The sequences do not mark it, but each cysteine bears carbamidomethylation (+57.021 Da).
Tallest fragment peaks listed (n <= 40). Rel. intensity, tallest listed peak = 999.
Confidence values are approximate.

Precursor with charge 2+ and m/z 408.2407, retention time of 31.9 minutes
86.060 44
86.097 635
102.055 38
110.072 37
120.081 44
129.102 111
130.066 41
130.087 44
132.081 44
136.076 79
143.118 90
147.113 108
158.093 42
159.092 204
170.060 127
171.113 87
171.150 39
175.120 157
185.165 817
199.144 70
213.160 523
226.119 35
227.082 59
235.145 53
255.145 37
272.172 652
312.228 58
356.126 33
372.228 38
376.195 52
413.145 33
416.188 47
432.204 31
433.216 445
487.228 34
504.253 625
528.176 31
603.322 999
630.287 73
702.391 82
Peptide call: LVVAGGGSR 0.99
PTMs: none; Chemical formula: C34H62N12O11; Theoretical neutral mass: 814.4661 Da; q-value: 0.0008; Precursor neutral mass: 814.467 Da; Stretches of unproven order: G6-S8
Identified fragments: 86.10 is imm(L/I); 143.12 is int VA-CO; 158.09 is y1-NH3; 171.11 is int VA; 171.15 is int VV-CO; 175.12 is y1; 185.17 is a2; 199.14 is int VV; 213.16 is b2; 312.23 is b3; 376.20 is y4; 416.19 is y5-NH3; 433.22 is y5; 487.23 is y6-NH3; 504.25 is y6; 603.32 is y7; 702.39 is y8

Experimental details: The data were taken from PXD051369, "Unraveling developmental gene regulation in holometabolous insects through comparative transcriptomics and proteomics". Species sampled: Bombyx mori. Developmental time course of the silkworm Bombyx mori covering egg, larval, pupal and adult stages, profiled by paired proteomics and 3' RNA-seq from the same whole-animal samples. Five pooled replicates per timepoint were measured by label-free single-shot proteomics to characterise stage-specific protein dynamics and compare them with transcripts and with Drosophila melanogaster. Proteolysis: trypsin. Tandem mass spectra were obtained on Orbitrap Exploris 480 by means of HCD fragmentation.